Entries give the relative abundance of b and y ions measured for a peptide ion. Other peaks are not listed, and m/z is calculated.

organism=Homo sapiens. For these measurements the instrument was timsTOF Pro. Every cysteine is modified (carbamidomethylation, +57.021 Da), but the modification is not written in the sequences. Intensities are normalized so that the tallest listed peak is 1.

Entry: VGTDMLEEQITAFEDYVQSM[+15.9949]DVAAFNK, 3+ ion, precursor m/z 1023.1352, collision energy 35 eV
261.156(0.528)(y2)  373.172(0.736)(b4)  408.224(0.392)(y3)
479.261(0.872)(y4)  504.212(0.800)(b5)  550.298(0.720)(y5)
613.298(0.760)(y11++)  617.296(0.464)(b6)  694.829(0.992)(y12++)
746.339(0.616)(b7)  764.394(0.440)(y7)  875.382(0.360)(b8)
911.429(0.096)(y8)  998.461(0.592)(y9)  1003.440(0.304)(b9)
1116.524(1.000)(b10)  1126.520(0.080)(y10)  1217.572(0.456)(b11)
1288.609(0.408)(b12)  1388.651(0.312)(y12)  1679.747(0.536)(b15)

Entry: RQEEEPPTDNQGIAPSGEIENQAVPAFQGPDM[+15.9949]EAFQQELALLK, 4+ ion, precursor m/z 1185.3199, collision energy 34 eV
260.197(0.417)(y2)  373.281(0.481)(y3)  444.318(0.273)(y4)
543.252(0.282)(b4)  672.295(0.384)(b5)  691.303(0.403)(b12++)
747.845(0.236)(b13++)  769.348(0.231)(b6)  783.363(1.000)(b14++)
824.916(0.426)(y14++)  853.427(0.639)(y15++)  917.456(0.504)(y16++)
942.562(0.204)(y8)  1026.509(0.306)(y18++)  1075.035(0.375)(y19++)
1089.501(0.504)(b20++)  1089.630(0.324)(y9)  1160.088(0.116)(y21++)
1289.710(0.227)(y11)  1295.604(0.347)(b24++)  1494.682(0.301)(b13)
1517.213(0.361)(b28++)

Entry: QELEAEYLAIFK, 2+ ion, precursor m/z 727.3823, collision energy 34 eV
258.108(0.452)(b2)  294.181(1.000)(y2)  371.193(0.687)(b3)
500.235(0.369)(b4)  754.450(0.503)(y6)  883.492(0.056)(y7)
954.529(0.615)(y8)  1083.572(0.458)(y9)  1196.656(0.240)(y10)

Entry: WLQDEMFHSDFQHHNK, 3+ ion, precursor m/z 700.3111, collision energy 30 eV
300.171(0.522)(b2)  398.215(0.734)(y3)  428.229(0.457)(b3)
506.733(0.957)(y8++)  535.274(0.321)(y4)  543.256(0.500)(b4)
544.237(0.288)(b8++)  575.263(0.685)(y9++)  672.299(1.000)(b5)
714.317(0.049)(y11++)  778.839(0.522)(y12++)  810.401(0.283)(y6)
836.352(0.533)(y13++)  900.381(0.625)(y14++)  919.889(0.457)(b14++)
925.427(0.332)(y7)  956.923(0.326)(y15++)  976.910(0.467)(b15++)
1012.460(0.467)(y8)  1087.467(0.261)(b8)  1149.518(0.359)(y9)
1289.526(0.522)(b10)  1436.594(0.147)(b11)

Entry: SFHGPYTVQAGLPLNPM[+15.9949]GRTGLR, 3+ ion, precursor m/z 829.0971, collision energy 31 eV
288.203(0.438)(y2)  509.267(0.433)(y9++)  565.809(0.631)(y10++)
573.272(0.562)(b11++)  614.335(0.315)(y11++)  629.814(1.000)(b12++)
670.877(0.749)(y12++)  734.883(0.775)(b14++)  734.906(0.562)(y14++)
942.459(0.310)(b18++)  1017.479(0.882)(b9)  1017.526(0.808)(y9)
1020.510(0.048)(b19++)  1099.544(0.578)(b21++)  1227.663(0.358)(y11)
1258.621(0.422)(b12)  1340.747(0.235)(y12)

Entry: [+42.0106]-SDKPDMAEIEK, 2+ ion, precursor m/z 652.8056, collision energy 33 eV
245.077(0.007)(b2)  276.155(0.068)(y2)  373.172(0.032)(b3)
389.239(0.068)(y3)  470.225(0.051)(b4)  518.282(0.101)(y4)
585.251(0.045)(b5)  589.319(0.069)(y5)  716.292(0.025)(b6)
720.360(0.068)(y6)  787.329(0.111)(b7)  835.387(0.055)(y7)
916.372(0.170)(b8)  932.439(1.000)(y8)  1029.456(0.060)(b9)
1060.534(0.013)(y9)  1158.498(0.037)(b10)  1175.561(0.010)(y10)